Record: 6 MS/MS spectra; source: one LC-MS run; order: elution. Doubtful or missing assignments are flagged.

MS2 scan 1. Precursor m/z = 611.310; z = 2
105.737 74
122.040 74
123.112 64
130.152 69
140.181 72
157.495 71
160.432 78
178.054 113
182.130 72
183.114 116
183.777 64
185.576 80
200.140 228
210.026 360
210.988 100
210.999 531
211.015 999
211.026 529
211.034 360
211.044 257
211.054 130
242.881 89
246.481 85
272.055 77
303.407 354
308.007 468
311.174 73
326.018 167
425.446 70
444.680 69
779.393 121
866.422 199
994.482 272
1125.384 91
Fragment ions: none made
Rank 1: not identified

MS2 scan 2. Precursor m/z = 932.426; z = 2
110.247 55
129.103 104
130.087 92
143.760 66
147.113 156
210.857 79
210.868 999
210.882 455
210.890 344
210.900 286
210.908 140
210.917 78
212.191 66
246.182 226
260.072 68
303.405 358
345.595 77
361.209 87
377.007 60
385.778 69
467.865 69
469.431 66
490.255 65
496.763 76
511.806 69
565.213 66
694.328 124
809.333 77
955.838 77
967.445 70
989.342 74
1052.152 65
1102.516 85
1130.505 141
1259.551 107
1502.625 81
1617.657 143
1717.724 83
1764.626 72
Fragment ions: none made
Rank 1: no confident match

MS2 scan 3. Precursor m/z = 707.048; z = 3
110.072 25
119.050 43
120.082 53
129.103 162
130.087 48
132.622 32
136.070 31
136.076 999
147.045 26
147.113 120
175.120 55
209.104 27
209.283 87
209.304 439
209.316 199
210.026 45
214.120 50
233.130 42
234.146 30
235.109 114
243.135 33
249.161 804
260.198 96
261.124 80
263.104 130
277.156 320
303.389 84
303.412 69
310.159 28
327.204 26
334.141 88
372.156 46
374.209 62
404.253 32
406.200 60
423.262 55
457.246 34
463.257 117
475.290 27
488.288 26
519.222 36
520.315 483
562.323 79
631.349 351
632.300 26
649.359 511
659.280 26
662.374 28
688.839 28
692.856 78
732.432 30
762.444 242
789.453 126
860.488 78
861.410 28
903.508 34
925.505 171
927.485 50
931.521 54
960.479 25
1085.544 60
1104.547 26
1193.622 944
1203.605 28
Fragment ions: none made
Rank 1: unassigned

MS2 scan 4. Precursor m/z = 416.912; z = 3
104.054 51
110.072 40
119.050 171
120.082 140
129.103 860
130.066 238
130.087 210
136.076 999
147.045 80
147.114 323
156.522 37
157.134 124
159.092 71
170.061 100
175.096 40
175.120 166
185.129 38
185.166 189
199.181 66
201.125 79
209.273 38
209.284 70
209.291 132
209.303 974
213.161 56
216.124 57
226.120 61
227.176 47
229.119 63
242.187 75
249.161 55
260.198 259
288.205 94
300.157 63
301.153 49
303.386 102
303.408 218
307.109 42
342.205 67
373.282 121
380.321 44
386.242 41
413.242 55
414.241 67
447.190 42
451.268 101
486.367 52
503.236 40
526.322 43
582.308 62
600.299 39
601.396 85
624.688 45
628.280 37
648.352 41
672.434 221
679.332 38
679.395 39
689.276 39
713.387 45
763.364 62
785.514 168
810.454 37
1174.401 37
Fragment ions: y1 +K 147.11, y2 +L 260.20, y3 +L 373.28, y4 +L 486.37, y5 +D 601.40, y6 +A 672.43, y7 +I 785.51, b7 763.36, y1-H2O 129.10, y1-NH3 130.09, y2-H2O 242.19, b4-NH3 447.19, internal IAD 300.16, internal GDK 301.15, internal DLL 342.21, internal IADL 413.24, imm. Y 136.08
Rank 1: YGDKIADLLLK, confident, 99%
Mods: none | Elemental formula: C58H97N13O17 | Intensity explained: 46% | Protein's organism: Drosophila melanogaster | Order not shown by the fragments: Y1-K4

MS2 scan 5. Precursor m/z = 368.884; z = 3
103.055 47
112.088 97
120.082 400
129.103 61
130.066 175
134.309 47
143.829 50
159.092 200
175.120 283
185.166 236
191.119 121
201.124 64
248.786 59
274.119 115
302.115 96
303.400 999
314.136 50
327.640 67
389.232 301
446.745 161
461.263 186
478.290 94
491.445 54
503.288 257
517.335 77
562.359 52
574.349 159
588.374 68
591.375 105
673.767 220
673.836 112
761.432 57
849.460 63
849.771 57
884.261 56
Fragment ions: y1 +R 175.12, y3 +FR 478.29, y4 +I 591.38, y5^2+ +W 389.23, y6^2+ +D 446.75, y7^2+ +L 503.29, y3-NH3 461.26, y4-NH3 574.35, a2 185.17, internal DW-CO 274.12, internal DW 302.12, imm. R-NH3 112.09, imm. F 120.08, imm. W 159.09
Rank 1: VLDWIFRR, confident, 99%
Mods: none | Elemental formula: C53H81N15O11 | Intensity explained: 51% | Protein's organism: Drosophila melanogaster | Order not shown by the fragments: F6-R7

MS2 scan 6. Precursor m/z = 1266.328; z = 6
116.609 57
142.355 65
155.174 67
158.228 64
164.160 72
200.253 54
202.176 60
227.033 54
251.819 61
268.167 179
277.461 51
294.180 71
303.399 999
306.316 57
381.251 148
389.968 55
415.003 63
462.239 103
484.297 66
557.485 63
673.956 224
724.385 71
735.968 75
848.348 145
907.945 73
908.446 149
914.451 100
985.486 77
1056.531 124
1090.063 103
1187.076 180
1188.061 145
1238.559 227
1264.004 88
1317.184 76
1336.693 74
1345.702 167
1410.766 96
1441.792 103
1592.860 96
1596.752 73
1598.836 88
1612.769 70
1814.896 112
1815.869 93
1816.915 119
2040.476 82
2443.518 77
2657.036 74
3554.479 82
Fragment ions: none made
Rank 1: none found

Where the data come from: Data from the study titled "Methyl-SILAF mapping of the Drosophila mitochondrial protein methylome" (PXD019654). Species sampled: Drosophila melanogaster. Larvae grown on holidic food with light or isotope-labelled serine; total larval proteins reduced, alkylated, trypsin-digested, desalted on C18; LC-MS/MS on Q Exactive HF. The peptides come from proteins digested with trypsin. MS/MS fragmentation: HCD.